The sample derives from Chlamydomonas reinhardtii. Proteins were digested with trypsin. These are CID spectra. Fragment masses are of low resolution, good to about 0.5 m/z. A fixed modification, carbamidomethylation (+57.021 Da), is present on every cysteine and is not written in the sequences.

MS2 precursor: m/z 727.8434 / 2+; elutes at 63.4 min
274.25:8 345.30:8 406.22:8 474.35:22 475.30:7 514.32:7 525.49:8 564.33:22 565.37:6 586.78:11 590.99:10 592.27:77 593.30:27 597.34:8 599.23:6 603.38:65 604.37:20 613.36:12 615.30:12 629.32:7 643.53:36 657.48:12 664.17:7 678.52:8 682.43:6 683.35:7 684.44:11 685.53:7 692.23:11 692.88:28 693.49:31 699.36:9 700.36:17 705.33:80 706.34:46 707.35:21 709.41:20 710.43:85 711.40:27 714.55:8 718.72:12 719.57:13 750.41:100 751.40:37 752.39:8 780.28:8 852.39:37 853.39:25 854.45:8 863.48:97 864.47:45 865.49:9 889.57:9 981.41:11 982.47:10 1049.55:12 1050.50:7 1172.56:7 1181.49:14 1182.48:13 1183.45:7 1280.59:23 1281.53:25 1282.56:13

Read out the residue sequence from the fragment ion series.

Converting the precursor at m/z 727.8434 (2+) to neutral mass gives 1453.672 Da.

Starting from water plus a proton (19.018), the y series reads from the C-terminus:
y2 274.25: +255.23 = maybe R + V; order not shown
y3 345.30: +71.05 = A
y4 474.35: +129.05 = E
y5 603.38: +129.03 = E
y6 750.41: +147.03 = F
y7 863.48: +113.07 = L/I
y8 1049.55: +186.07 = W
Remaining mass between the last y ion and MH+: 405.13 = residues not identified by this step

b series, read from the N-terminus, starting from a proton (1.007):
b? 406.22: +405.21 = residues not identified by this step
b? 592.27: +186.05 = W
b? 705.33: +113.06 = L/I
b? 852.39: +147.06 = F
b? 981.41: +129.02 = E
b? 1181.49: +200.08 = maybe A + E, or L/I + S, or T + V; order not shown
b? 1280.59: +99.10 = V
Difference between MH+ less water and the last b ion: 156.08 = R

That gives <gap 405.21>WLFEEAVR; these steps do not settle the rest. Any L could be I.

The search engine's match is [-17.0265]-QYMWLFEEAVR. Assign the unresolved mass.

[-17.0265]-QYM weighs 405.136, for the gap of 405.21.
Whole peptide: calculated 1453.670 Da, measured 1453.672.

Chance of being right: 99%
Peak labels: 274.25: y2, 345.30: y3, 406.22: b3, 474.35: y4, 475.30: y4 13C, 525.49: y8++, 564.33: a4, 590.99: y9++, 592.27: b4, 593.30: b4 13C, 603.38: y5, 604.37: y5 13C, 705.33: b5, 706.34: b5 13C, 718.72: parent-H2O++, 750.41: y6, 751.40: y6 13C, 852.39: b6, 853.39: b6 13C, 863.48: y7, 864.47: y7 13C, 981.41: b7, 1049.55: y8, 1050.50: y8 13C, 1181.49: b9, 1280.59: b10